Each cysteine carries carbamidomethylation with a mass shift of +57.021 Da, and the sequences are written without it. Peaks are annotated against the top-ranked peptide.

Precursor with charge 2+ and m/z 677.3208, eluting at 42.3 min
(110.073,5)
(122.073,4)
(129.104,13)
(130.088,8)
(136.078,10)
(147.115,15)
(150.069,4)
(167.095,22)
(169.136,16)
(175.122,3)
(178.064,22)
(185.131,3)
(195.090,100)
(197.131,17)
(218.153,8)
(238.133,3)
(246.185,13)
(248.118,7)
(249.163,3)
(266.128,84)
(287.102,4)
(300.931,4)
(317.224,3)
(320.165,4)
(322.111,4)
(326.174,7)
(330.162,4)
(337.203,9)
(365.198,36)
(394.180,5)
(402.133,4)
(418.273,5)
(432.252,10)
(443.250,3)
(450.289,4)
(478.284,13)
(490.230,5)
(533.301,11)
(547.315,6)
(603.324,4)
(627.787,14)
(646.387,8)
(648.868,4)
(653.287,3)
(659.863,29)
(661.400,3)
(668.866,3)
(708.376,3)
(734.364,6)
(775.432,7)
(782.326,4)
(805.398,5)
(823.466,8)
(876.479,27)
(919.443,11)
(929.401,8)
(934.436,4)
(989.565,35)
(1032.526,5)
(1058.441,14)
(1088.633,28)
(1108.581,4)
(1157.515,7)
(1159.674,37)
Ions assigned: y1 at 147.115, y3 at 394.180, y5 at 653.287, y6 at 782.326, y7 at 929.401, y8 at 1058.441, y9 at 1157.515, y10++ at 627.787, b2 at 197.131, y1-H2O at 129.104, y1-NH3 at 130.088, a2 at 169.136
Top hit: VPVEFECVCSK (90%)
PTMs: only the fixed ones
Theoretical neutral mass: 1352.6105 Da
Mass error: +12.2 ppm
Explained intensity: 16%
Bond coverage: 8 of 10
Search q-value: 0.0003
From protein: 33 kDa chaperonin (hslO, A0A1D2KFB8)
Residues the ladder does not order: C7-V8, C9-S10
Another precursor seems to contribute: GHAVITELTGEVK/2 at m/z 677.38, with b2 at 195.090, y2 at 246.185, b3 at 266.128, b4 at 365.198, y4 at 432.252, b5 at 478.284, y5 at 533.301, y6 at 646.387, b7 at 708.376, y7 at 775.432, y8 at 876.479, y9 at 989.565, y10 at 1088.633, b11 at 1108.581, y11 at 1159.674

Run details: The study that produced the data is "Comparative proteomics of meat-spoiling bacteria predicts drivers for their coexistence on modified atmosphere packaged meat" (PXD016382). Sample details: material: bacterial cells; medium: meat simulation medium; time: exponential growth phase. The proteins had been digested by trypsin. How were the spectra acquired? On Q Exactive HF-X, using HCD.